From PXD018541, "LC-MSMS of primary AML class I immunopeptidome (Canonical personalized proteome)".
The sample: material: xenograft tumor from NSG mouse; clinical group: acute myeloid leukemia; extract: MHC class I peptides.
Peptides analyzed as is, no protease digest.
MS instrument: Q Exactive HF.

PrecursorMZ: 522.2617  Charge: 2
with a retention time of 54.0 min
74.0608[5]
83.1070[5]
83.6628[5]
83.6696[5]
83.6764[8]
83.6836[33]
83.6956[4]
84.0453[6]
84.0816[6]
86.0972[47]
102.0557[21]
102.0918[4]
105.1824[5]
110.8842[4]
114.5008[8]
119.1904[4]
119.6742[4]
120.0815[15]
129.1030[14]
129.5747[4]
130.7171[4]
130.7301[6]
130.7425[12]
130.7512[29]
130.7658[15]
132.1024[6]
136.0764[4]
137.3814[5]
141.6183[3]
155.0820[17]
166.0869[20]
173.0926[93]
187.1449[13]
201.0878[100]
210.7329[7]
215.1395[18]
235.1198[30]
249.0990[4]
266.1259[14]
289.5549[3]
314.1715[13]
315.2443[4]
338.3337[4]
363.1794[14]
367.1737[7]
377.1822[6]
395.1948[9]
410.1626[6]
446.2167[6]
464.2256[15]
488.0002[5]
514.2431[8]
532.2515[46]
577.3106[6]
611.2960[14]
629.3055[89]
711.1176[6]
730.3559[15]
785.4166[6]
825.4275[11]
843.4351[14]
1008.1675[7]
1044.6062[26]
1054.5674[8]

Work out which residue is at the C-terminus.
The residue is phenylalanine (F).

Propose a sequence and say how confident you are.
AELTPHQTF
Match confidence: 0.99
Alternative assignments: none close

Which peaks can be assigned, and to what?
74.0608 [T immonium], 84.0453 [E-H2O immonium], 86.0972 [L/I immonium], 102.0557 [E immonium], 120.0815 [F immonium], 166.0869 [y1], 173.0926 [a2], 187.1449 [LT-CO internal], 201.0878 [b2], 215.1395 [LT internal], 235.1198 [PH internal], 266.1259 [HQ internal], 314.1715 [b3], 363.1794 [PHQ internal], 367.1737 [HQT internal], 377.1822 [y3-H2O], 395.1948 [y3], 464.2256 [TPHQ internal], 514.2431 [y4-H2O], 532.2515 [y4], 611.2960 [y5-H2O], 629.3055 [y5], 730.3559 [y6], 825.4275 [y7-H2O], 843.4351 [y7]

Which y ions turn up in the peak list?
y1, y3, y4, y5, y6 and y7.